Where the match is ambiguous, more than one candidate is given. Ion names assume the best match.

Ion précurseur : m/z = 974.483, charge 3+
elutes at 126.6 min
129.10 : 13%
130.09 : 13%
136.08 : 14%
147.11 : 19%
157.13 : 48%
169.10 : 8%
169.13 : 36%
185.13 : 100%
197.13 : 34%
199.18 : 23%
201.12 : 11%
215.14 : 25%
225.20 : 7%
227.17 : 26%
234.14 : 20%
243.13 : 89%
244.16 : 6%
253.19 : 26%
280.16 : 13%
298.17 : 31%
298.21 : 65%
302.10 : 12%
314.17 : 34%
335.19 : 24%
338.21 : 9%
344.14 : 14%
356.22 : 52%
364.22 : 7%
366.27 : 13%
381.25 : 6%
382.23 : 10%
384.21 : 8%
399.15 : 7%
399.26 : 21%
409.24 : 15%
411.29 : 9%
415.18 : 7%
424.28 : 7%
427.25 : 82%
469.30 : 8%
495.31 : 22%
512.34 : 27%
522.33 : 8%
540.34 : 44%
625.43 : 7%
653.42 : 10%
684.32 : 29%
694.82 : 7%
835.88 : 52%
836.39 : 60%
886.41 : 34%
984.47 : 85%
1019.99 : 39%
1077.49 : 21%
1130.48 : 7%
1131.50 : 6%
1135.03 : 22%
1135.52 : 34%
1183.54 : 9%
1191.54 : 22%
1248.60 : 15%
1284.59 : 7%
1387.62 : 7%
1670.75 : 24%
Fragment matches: 185.13 b2+; 243.13 internal LE; 984.47 y18++; 427.25 b4+; 298.21 b3+; 836.39 y15++ isotope; 356.22 internal LLE; 835.88 y15++; 157.13 a2+; 540.34 b5+; 1019.99 y19++; 169.13 internal PV-CO; 197.13 internal PV; 886.41 y16++; 298.17 internal PVT; 684.32 y6+; 512.34 a5+; 227.17 internal LL; 215.14 internal LE-CO; 1670.75 y15+; 335.19 y3+; 199.18 internal LL-CO; 1191.54 y22++; 399.26 a4+; 1077.49 y20++; 234.14 y2+; 147.11 y1+; 409.24 b4-H2O+; 344.14 internal LDD; 136.08 immonium Y; 280.16 internal PVT-H2O; 129.10 y1-H2O+; 130.09 y1-NH3+; 302.10 internal DDA; 201.12 internal VT; 653.42 b6+; 338.21 internal LLE-H2O; 169.10 internal AP; 522.33 b5-H2O+; 469.30 internal LLEL; 415.18 internal LDDA; 399.15 internal DDAP; 625.43 a6+
What it could be:
1. ALLELLDDAPVTPGETRPAYDGYETSK (prob. 99%)
Elemental formula: C129H201N31O46; Calculated monoisotopic mass: 2920.4342 Da; Bonds covered: 14 of 26; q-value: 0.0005; Protein: Lipid-binding protein (DASC09_013650, A0AAV5QI27); Residues: 222-248; Precursor neutral mass: 2920.427 Da

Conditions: For digestion, trypsin was used. MS/MS on Q Exactive, fragmentation by HCD.